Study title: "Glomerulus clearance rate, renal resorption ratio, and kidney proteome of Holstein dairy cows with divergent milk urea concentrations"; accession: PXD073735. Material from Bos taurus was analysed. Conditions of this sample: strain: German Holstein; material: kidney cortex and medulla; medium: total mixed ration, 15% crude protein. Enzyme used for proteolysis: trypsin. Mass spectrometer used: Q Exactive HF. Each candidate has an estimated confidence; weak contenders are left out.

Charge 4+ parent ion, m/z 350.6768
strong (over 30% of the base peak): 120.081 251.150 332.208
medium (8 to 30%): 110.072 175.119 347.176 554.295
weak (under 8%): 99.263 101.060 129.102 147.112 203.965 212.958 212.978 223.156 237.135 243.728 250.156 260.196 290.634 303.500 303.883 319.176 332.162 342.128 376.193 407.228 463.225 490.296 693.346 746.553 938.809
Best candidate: HSHAFLPFSGGSR, 99%
Modifications: none
Monoisotopic mass: 1398.6793 Da
Mass error: -0.8 ppm
Share of listed intensity explained: 30%
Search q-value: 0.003
Order taken from the database: H1-F5, P7-F8, G10-S12
Peak labels:
ion	m/z
imm. H	110.072
imm. F	120.081
y(1)	175.119
b(5)++	290.634
internal PFS	332.162
b(6)++	347.176
y(4)	376.193
y(5)	463.225
b(6)	693.346